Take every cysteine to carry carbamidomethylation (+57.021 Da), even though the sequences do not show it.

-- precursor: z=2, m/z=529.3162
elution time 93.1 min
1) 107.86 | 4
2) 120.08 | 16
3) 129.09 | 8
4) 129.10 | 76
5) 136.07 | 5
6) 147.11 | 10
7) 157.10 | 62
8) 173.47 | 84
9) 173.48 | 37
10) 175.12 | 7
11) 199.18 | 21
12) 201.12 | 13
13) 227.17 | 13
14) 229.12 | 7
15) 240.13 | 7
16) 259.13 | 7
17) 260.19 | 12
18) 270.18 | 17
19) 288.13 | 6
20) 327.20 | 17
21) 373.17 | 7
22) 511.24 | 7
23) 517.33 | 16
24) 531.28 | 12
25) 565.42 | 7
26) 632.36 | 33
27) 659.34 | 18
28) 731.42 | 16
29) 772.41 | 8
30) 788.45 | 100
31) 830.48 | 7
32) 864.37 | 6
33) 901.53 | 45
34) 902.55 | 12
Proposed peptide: [Carbamyl]-LLGVDGTVLK (0.90)
Mods: carbamylation on the N-terminus
Molecular formula: C47H84N12O15
Mass error: -0.1 ppm
Matched intensity: 59%
Cleavages seen: 7 of 9
Precursor neutral mass: 1056.618 Da
Order taken from the database: G6-V8
What each peak is:
1) 107.86 | 4 <?>
2) 120.08 | 16 <?>
3) 129.09 | 8 <?>
4) 129.10 | 76 <a1>
5) 136.07 | 5 <?>
6) 147.11 | 10 <y1>
7) 157.10 | 62 <b1>
8) 173.47 | 84 <?>
9) 173.48 | 37 <?>
10) 175.12 | 7 <?>
11) 199.18 | 21 <?>
12) 201.12 | 13 <TV internal>
13) 227.17 | 13 <?>
14) 229.12 | 7 <?>
15) 240.13 | 7 <?>
16) 259.13 | 7 <?>
17) 260.19 | 12 <y2>
18) 270.18 | 17 <b2>
19) 288.13 | 6 <?>
20) 327.20 | 17 <b3>
21) 373.17 | 7 <VDGT internal>
22) 511.24 | 7 <?>
23) 517.33 | 16 <y5>
24) 531.28 | 12 <?>
25) 565.42 | 7 <?>
26) 632.36 | 33 <y6>
27) 659.34 | 18 <?>
28) 731.42 | 16 <y7>
29) 772.41 | 8 <?>
30) 788.45 | 100 <y8>
31) 830.48 | 7 <?>
32) 864.37 | 6 <?>
33) 901.53 | 45 <y9>
34) 902.55 | 12 <?>

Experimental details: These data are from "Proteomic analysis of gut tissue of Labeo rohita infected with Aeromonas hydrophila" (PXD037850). Organism of origin: Labeo rohita. Enzymatic digestion was performed using trypsin. Fragmentation: HCD; instrument: Orbitrap Fusion.